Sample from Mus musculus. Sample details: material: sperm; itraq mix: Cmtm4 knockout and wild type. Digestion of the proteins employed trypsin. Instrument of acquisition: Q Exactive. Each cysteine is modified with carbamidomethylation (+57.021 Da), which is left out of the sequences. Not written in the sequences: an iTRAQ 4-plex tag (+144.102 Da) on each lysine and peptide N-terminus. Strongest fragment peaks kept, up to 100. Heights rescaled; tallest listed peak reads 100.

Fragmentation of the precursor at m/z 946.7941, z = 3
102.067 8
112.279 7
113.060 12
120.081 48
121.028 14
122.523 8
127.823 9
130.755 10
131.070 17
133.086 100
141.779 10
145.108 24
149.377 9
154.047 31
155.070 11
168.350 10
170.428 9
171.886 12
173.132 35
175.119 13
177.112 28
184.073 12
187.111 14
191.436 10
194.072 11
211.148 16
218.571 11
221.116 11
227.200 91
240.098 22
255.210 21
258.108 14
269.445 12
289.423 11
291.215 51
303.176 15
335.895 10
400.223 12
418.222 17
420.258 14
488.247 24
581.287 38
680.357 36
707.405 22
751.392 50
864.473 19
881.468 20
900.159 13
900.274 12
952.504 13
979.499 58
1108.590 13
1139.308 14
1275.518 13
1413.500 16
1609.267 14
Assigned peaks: [(291.215, "y1 +K"), (420.258, "y2 +E"), (707.405, "y5 +SSL"), (881.468, "y7 +SS"), (952.504, "y8 +A"), (418.222, "b2 +LC"), (581.287, "b3 +Y"), (680.357, "b4 +V"), (751.392, "b5 +A"), (864.473, "b6 +L"), (979.499, "b7 +D"), (120.081, "immonium F"), (145.108, "whole tag")]
Interpretation: LCYVALDFEQEMATAASSSSLEK (0.99)
Precursor mass error: -3.6 ppm; Neutral mass: 2837.360 Da